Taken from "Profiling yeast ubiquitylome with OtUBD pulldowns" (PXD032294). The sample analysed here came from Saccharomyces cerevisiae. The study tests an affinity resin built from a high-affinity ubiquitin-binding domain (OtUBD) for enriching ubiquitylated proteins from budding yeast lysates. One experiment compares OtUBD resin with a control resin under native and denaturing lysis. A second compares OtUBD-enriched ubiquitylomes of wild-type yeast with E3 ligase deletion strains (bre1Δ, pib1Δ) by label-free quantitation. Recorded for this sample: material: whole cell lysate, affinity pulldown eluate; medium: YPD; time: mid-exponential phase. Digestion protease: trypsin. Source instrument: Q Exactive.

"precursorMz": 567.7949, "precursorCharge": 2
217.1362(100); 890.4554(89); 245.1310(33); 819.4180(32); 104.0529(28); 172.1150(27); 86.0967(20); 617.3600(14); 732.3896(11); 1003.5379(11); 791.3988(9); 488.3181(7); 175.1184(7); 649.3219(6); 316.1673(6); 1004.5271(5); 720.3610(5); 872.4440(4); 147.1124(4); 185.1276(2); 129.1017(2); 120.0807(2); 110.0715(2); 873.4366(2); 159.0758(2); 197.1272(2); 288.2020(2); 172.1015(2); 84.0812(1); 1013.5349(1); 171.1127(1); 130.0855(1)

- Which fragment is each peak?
  imm. L/I 86.0967
imm. M 104.0529
internal-AS 159.0758
y1 175.1184
internal-LA 185.1276
a2 217.1362
b2 245.1310
y2 288.2020
b3 316.1673
y4 488.3181
y5 617.3600
y6 732.3896
y7 819.4180
y8-H2O 872.4440
y8-NH3 873.4366
y8 890.4554
y9 1003.5379

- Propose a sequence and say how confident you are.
  MLASDESLLR
ID confidence: 99%

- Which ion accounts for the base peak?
  What appears at m/z 217.1362 is a2, namely the first 2 residues (ML), charge 1+, minus CO.

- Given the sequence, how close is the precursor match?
  Expected m/z 567.7948; deviation +0.2 ppm.

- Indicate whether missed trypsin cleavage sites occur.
  No missed sites.

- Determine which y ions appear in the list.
  y1, y2, y4, y5, y6, y7, y8 and y9.